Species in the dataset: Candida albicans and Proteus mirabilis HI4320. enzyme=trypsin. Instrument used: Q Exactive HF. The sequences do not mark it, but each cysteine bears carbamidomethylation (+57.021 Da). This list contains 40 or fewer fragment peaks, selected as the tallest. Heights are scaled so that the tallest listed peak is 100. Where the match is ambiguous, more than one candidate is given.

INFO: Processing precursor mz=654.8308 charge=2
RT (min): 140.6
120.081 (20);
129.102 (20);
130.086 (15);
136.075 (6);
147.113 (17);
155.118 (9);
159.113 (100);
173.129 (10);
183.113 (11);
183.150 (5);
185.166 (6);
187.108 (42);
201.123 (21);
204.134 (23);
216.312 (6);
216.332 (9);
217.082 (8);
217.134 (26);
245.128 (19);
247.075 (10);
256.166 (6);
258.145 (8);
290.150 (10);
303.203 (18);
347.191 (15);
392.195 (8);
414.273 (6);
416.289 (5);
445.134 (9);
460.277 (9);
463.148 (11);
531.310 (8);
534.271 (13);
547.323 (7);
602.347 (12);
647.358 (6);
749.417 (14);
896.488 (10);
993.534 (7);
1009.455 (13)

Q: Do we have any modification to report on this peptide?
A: No, nothing to report.

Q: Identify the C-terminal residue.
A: K, lysine.

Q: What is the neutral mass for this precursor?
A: The calculation (m/z − 1.00728) × 2 returns 1307.647 Da.

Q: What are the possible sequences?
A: SVLSEMDMLVGK, probability 99%

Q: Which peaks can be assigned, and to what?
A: 159.11 -> a2 | 187.11 -> b2 | 204.13 -> y2 | 129.10 -> y1-H2O | 303.20 -> y3 | 147.11 -> y1 | 130.09 -> y1-NH3 | 463.15 -> internal-SEMD | 247.08 -> internal-MD | 217.08 -> internal-SE | 547.32 -> y5 | 416.29 -> y4
Probable second peptide in the scan: LSNPFFAALAEK [z=2] - 201.12 -> b2 | 347.19 -> y3 | 460.28 -> y4 | 531.31 -> y5 | 602.35 -> y6 | 749.42 -> y7 | 896.49 -> y8 | 993.53 -> y9